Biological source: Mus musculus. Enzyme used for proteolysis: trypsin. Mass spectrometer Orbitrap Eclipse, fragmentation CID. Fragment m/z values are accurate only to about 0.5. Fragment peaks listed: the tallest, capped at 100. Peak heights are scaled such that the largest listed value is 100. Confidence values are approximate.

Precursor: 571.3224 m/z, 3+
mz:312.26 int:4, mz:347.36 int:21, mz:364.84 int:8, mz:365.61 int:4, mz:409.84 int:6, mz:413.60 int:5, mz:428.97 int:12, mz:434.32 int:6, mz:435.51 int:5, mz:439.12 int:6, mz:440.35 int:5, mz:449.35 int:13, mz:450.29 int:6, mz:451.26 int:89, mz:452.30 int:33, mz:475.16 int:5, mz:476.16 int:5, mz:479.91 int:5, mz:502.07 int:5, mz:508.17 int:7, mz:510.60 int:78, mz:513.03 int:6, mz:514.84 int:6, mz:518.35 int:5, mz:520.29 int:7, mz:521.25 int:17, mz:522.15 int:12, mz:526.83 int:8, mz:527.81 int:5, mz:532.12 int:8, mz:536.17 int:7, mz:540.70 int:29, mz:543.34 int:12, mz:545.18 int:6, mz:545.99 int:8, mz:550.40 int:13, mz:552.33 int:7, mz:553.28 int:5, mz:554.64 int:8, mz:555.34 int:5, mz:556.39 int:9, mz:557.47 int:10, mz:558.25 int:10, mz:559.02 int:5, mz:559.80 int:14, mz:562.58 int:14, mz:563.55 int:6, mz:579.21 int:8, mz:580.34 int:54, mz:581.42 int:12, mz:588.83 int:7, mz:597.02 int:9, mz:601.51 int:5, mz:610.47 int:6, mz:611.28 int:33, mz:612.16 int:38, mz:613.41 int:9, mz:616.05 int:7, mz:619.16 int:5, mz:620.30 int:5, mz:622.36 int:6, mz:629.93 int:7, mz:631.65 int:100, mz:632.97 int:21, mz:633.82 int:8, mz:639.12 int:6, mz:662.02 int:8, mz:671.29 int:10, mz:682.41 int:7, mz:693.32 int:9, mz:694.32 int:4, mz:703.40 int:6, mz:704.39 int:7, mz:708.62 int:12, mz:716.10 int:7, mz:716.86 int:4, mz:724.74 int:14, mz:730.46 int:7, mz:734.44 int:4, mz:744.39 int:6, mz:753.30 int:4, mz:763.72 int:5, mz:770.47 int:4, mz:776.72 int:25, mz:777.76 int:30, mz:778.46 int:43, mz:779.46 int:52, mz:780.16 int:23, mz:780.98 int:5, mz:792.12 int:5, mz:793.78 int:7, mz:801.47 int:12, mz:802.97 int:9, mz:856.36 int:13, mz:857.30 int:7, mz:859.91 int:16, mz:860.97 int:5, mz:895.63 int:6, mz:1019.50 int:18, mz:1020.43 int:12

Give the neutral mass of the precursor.
The expression (m/z − 1.00728) × 3 evaluates to 1710.945 Da.

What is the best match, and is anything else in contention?
* [TMTpro]-FSPGYYLEK[TMTpro], 99%

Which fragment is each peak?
{"b8^2": 631.65, "y1": 451.26, "y5^2 or b6^2": 510.60, "y2": 580.34, "b4^2 or y3^2": 347.36, "y5 or b6": 1019.50, "b2-18": 521.25, "b5 or y4": 856.36, "y4^2 or b5^2": 428.97, "y2 iso1": 581.42, "b4 or y3": 693.32}

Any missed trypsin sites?
No.

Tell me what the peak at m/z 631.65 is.
The ion at m/z 631.65 is b8^2, corresponding to the first 8 residues (FSPGYYLE), charge 2+.

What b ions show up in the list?
b8.

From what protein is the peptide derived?
UDP-glucuronosyltransferase (Ugt2b36, Q3UEP4), residues 175 to 183.